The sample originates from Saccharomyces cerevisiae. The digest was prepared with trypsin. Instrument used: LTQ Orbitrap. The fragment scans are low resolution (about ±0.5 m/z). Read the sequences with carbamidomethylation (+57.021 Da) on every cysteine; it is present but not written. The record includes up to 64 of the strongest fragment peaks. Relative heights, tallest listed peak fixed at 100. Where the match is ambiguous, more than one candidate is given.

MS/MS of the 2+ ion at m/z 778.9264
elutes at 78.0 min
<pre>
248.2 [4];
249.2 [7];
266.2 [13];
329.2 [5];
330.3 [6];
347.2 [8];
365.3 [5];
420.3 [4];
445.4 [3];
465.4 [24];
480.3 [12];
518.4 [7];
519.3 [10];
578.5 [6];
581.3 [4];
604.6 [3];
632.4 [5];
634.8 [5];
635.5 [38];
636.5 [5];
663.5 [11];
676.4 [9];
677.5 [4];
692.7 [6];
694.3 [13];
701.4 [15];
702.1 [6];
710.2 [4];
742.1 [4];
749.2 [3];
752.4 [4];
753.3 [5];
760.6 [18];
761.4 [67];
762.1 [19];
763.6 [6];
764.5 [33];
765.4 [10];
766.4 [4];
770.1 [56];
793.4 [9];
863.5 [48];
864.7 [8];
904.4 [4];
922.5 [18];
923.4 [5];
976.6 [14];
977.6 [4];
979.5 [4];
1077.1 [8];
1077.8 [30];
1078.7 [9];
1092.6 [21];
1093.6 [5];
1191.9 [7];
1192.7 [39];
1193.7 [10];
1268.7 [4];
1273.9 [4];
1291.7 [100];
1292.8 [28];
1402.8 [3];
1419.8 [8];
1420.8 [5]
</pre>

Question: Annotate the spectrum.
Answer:
- y4, 465.4
- y5 +I, 578.5
- y6 +G, 635.5
- y7 +E, 764.5
- y8 +V, 863.5
- y9 +I, 976.6
- y10 +T, 1077.8
- y11 +D, 1192.7
- y12 +V, 1291.7
- y13 +Q, 1419.8
- b2 +HQ, 266.2
- b3 +V, 365.3
- b4 +D, 480.3
- b5 +T, 581.3
- b6 +I, 694.3
- b7 +V, 793.4
- b8 +E, 922.5
- b9 +G, 979.5
- b10 +I, 1092.6
- y12-18, 1273.9
- y13-17, 1402.8
- y13-18^2, 701.4
- b2-18, 248.2
- b2-17, 249.2
- b3-18, 347.2
- b6-18, 676.4
- b8-18, 904.4
- precursor-18^2, 770.1
- y6 13C, 636.5
- y7 13C, 765.4
- y8 13C, 864.7
- b8 13C, 923.4
- y9 13C, 977.6
- y10 13C, 1078.7
- b10 13C, 1093.6
- y11 13C, 1193.7
- y12 13C, 1292.8
- y13 13C, 1420.8

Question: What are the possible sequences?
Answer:
1. HQVDTIVEGIGLNR(+6) | almost certain, 99%

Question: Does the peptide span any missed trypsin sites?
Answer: It has none.

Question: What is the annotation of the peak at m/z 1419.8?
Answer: m/z 1419.8 is labelled y13, which refers to the last 13 residues (QVDTIVEGIGLNR), charge 1+.

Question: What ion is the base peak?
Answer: m/z 1291.7 = y12; the last 12 residues (VDTIVEGIGLNR), charge 1+.

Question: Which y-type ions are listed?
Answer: y4, y5, y6, y7, y8, y9, y10, y11, y12 and y13.